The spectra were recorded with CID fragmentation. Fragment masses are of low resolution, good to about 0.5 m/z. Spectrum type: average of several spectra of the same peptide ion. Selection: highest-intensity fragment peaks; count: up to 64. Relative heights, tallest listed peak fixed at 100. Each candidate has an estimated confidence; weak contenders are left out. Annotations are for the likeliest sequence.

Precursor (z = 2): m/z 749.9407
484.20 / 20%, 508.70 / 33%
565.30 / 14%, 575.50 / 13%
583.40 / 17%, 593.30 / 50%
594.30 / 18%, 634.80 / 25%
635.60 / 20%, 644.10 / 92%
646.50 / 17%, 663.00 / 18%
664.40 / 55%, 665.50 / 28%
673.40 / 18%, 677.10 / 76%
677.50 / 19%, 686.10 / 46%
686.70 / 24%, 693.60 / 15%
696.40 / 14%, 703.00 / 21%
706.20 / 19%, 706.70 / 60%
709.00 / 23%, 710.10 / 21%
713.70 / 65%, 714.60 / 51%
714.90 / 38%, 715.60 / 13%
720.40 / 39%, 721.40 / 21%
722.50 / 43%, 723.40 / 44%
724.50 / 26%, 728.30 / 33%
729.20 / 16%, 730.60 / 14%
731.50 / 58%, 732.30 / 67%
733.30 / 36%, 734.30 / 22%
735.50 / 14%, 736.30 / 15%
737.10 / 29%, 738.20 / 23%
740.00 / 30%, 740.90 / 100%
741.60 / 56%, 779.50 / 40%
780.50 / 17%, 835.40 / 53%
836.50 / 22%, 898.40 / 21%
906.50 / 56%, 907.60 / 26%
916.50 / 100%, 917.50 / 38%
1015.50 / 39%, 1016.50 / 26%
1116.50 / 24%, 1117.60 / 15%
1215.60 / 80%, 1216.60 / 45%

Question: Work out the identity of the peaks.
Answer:
593.30,y5
664.40,y6
779.50,y7
916.50,y8
1015.50,y9
644.10,y12^2+
693.60,y13^2+
484.20,b5
583.40,b6
720.40,b7
835.40,b8
906.50,b9
1116.50,b11
1215.60,b12
565.30,b6-H2O
740.90,p-H2O^2+
594.30,y5 M+1
665.50,y6 M+1
721.40,b7 M+1
780.50,y7 M+1
836.50,b8 M+1
907.60,b9 M+1
917.50,y8 M+1
1016.50,y9 M+1
1117.60,b11 M+1
1216.60,b12 M+1

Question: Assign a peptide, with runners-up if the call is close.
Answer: IVTGLVHDAPIVHK, probability 0.99

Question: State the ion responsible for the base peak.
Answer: The signal at m/z 916.50 is annotated y8: the last 8 residues (HDAPIVHK), charge 1+.

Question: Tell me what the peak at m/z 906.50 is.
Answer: Identity of m/z 906.50: b9 - the first 9 residues (IVTGLVHDA), charge 1+.

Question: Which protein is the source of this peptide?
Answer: Alpha-aminoadipic semialdehyde dehydrogenase (Aldh7a1, Q64057), residues 413 to 426.

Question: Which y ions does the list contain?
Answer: y5, y6, y7, y8, y9, y12 and y13.